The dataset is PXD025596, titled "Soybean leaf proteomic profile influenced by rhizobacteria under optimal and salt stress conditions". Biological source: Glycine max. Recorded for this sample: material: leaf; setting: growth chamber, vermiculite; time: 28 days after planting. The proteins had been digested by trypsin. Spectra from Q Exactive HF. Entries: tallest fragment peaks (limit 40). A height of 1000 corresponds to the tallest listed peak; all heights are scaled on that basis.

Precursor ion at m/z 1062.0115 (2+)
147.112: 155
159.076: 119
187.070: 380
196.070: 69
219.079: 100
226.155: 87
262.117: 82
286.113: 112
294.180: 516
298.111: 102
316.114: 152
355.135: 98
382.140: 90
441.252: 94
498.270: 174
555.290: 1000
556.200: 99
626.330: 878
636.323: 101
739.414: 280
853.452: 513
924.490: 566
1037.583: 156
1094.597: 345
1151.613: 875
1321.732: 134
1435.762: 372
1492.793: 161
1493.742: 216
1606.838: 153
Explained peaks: 147.11 is y1 +K; 294.18 is y2 +F; 441.25 is y3 +F; 498.27 is y4 +G; 555.29 is y5 +G; 626.33 is y6 +A; 739.41 is y7 +L; 853.45 is y8 +N; 924.49 is y9 +A; 1037.58 is y10 +L; 1094.60 is y11 +G; 1151.61 is y12 +G; 1321.73 is y14 +GL; 1435.76 is y16 +GG; 1492.79 is y17 +G; 1606.84 is y19 +GG; 187.07 is b2 +GE; 316.11 is b3 +E; 556.20 is b7-H2O; 159.08 is a2; 262.12 is internal GGF
Best match: GEESGGGGGGGGLGGLANLAGGFFK
Certainty: very high, 99%
Close rivals: none found
Chemical formula: C91H139N27O32; Calculated mass: 2122.0079 Da; Cleavages seen: 18 of 24; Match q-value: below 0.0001; Species: Glycine max; Order not fixed by the main ion series: G1-E2, S4-G6, G12-L13